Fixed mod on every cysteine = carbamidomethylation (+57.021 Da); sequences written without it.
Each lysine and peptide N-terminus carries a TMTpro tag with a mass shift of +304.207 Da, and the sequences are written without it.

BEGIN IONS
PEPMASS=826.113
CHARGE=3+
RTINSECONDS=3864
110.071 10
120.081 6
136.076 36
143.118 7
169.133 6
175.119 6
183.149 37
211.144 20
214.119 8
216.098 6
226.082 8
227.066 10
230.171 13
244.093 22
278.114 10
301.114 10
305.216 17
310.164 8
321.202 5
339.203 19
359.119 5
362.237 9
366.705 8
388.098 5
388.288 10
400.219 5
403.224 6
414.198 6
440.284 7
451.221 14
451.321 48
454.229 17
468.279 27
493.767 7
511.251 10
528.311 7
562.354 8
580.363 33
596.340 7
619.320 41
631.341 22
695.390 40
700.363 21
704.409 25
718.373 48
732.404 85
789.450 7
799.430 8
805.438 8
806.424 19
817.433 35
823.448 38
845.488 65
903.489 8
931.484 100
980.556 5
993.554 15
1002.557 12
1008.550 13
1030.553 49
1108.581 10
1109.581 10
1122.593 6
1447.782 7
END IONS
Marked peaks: 136.08 -> Imm-Y; 183.15 -> int(PI-CO); 211.14 -> int(PI); 214.12 -> int(VN); 216.10 -> int(QD-CO); 244.09 -> int(QD); 301.11 -> int(QDG); 305.22 -> cleaved tag; 339.20 -> int(PIQ); 400.22 -> int(SVNV); 403.22 -> y_4-H2O^2; 414.20 -> int(IQDG); 440.28 -> a_1; 451.32 -> y_1; 454.23 -> int(PIQD); 468.28 -> b_1; 511.25 -> int(PIQDG); 562.35 -> y_2-H2O; 580.36 -> y_2; 631.34 -> b_2; 695.39 -> y_3; 700.36 -> b_3-H2O; 718.37 -> b_3; 799.43 -> b_4-H2O; 805.44 -> y_4-H2O; 806.42 -> y_4-NH3; 823.45 -> y_4; 903.49 -> a_5; 931.48 -> b_5; 993.55 -> y_6; 1002.56 -> a_6; 1030.55 -> b_6; 1108.58 -> y_7; 1109.58 -> y_7 M+1
Proposed peptide: YYSVNVPIQDGIQDEK 0.99
Modifications: only the fixed ones | Theoretical neutral mass: 2475.3143 Da | Bonds covered: 11 of 15 | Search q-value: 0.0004 | Source protein: Histone deacetylase 8 (HDAC8, Q9BY41) | Observed mass: 2475.317 Da

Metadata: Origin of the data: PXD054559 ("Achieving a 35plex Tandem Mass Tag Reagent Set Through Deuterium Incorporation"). The sample under study is from Homo sapiens. Sample conditions: material: cells. The enzyme used for digestion was trypsin. Fragmentation was carried out by HCD.